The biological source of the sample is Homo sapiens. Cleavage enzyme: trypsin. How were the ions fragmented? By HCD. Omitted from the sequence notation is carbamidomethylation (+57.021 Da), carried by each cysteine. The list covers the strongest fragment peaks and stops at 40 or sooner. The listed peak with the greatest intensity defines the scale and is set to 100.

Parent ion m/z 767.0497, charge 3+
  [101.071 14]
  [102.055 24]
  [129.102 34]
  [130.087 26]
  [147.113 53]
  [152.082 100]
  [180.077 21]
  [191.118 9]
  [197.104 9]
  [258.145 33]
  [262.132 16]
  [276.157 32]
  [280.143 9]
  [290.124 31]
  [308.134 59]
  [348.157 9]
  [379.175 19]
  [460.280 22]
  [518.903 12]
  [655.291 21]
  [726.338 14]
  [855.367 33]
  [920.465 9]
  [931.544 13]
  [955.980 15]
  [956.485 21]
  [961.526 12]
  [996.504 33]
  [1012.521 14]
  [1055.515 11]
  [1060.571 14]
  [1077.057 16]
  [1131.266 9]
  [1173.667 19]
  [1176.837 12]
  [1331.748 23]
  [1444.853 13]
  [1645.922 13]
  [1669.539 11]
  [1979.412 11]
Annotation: 147.113 = y1 +K, 276.157 = y2 +E, 460.280 = y4 +AL, 996.504 = y18++, 180.077 = b1 +(ac)-H, 308.134 = b2 +Q, 379.175 = b3 +A, 655.291 = b5 +FE, 855.367 = b7 +AE, 129.102 = y1-H2O, 130.087 = y1-NH3, 258.145 = y2-H2O, 290.124 = b2-H2O, 152.082 = a1, 280.143 = a2, 348.157 = internal AFE, 101.071 = imm Q, 102.055 = imm E
Candidate: (ac)-HQAFEAELSANQSRIDALEK (good, 90%)
Calculated mass: 2298.1240 Da | Mass error: +1.4 ppm | Taxon: Homo sapiens | Precursor neutral mass: 2298.127 Da